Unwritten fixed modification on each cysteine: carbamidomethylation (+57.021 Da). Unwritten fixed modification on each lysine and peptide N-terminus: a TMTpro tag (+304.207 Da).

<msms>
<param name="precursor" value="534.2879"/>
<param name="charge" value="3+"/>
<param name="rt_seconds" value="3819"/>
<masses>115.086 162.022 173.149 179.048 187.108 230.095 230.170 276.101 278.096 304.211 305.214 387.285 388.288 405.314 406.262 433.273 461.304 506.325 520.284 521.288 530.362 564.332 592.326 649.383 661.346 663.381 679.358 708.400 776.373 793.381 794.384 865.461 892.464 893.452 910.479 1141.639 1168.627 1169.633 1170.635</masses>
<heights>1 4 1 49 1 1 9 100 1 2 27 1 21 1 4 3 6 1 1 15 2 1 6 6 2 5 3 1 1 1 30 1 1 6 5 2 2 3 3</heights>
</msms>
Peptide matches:
1) TDASDVKPC (confidence 99%)
Elemental formula: C55[13C]14H115N13[15N]4O23S | Source protein: Beta-2-glycoprotein 1 (APOH, P02749)
Peak assignments:
- y1, 179.048
- y2, 276.101
- whole tag, 305.214
- b1, 406.262
- b2, 521.288
- int KP, 530.362
- a3, 564.332
- b3, 592.326
- b4-H2O, 661.346
- b7²⁺, 663.381
- b4, 679.358
- y3, 708.400
- b5-H2O, 776.373
- b5, 794.384
- a6, 865.461
- b6, 893.452

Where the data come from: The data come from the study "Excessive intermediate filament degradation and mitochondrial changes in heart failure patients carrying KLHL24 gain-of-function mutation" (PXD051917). Sample origin: Homo sapiens. Digestion: trypsin. Note that the data were acquired on Orbitrap Exploris 480 with HCD fragmentation.